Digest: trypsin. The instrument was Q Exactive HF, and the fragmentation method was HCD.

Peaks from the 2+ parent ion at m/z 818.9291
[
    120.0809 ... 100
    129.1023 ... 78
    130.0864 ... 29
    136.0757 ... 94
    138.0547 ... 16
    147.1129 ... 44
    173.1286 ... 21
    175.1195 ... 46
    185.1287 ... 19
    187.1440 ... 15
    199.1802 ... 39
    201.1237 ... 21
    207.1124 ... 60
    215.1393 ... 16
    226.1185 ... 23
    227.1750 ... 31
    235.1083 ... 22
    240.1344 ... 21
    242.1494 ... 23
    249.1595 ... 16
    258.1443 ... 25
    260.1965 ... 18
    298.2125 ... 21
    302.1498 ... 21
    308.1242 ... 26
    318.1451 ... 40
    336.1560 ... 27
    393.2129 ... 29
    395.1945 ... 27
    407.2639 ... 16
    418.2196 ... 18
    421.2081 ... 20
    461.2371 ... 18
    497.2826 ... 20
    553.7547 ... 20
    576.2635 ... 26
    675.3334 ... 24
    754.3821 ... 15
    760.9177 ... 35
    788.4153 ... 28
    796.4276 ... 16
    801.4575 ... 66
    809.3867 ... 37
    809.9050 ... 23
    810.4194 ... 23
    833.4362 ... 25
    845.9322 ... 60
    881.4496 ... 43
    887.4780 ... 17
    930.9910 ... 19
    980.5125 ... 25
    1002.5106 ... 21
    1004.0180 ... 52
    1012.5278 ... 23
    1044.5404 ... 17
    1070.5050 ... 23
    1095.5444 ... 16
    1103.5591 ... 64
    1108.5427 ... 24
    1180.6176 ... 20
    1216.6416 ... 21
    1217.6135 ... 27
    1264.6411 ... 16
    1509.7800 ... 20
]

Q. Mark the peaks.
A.
y1-H2O	129.1023
y1-NH3	130.0864
imm Y	136.0757
y1	147.1129
a2	173.1286
b2	201.1237
b3-H2O	240.1344
b3	258.1443
int(SGY)	308.1242
a4	393.2129
b4	421.2081
y4	461.2371
y5	576.2635
y6	675.3334
y7	788.4153
prec-NH3^2	810.4194
y8	887.4780
y9	1002.5106
y10	1103.5591
y11	1216.6416

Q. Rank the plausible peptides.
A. ISGYITDVLVDEGQK
ID confidence: 0.99
Alternative assignments: none

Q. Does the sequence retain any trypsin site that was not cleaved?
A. None were missed.